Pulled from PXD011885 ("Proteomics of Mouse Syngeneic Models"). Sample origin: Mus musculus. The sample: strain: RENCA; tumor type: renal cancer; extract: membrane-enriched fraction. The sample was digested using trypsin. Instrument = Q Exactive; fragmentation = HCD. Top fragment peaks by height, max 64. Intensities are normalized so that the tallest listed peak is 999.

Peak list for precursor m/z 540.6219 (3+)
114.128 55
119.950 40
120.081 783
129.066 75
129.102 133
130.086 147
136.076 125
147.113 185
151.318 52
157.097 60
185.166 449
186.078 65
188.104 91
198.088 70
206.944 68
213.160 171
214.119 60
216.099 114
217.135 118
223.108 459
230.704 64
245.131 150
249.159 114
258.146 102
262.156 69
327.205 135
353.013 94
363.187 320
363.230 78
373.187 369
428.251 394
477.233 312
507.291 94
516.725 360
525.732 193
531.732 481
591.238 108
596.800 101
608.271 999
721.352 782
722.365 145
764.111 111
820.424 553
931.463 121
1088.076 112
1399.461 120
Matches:
- IVNTPFQVLMNSEK: 99%
Chemical formula: C72H118N18O22S | Intensity explained: 70% | Bonds covered: 9 of 13 | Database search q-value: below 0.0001 | From protein: Transmembrane 9 superfamily member 4 (Tm9sf4, Q8BH24) | Organism: Mus musculus
Interpreted peaks:
m/z 120.081: imm(F)
m/z 129.102: y1-H2O
m/z 130.086: y1-NH3
m/z 147.113: y1
m/z 185.166: a2
m/z 188.104: internal NT-CO
m/z 198.088: internal NT-H2O
m/z 213.160: b2
m/z 214.119: internal VN
m/z 216.099: internal NT
m/z 217.135: internal PF-CO
m/z 245.131: internal PF
m/z 258.146: y2-H2O
m/z 327.205: b3
m/z 363.187: y3
m/z 373.187: internal PFQ
m/z 428.251: b4
m/z 477.233: y4
m/z 507.291: b5-H2O
m/z 591.238: y5-NH3
m/z 596.800: y10 2+
m/z 608.271: y5
m/z 721.352: y6
m/z 820.424: y7
m/z 931.463: y8-NH3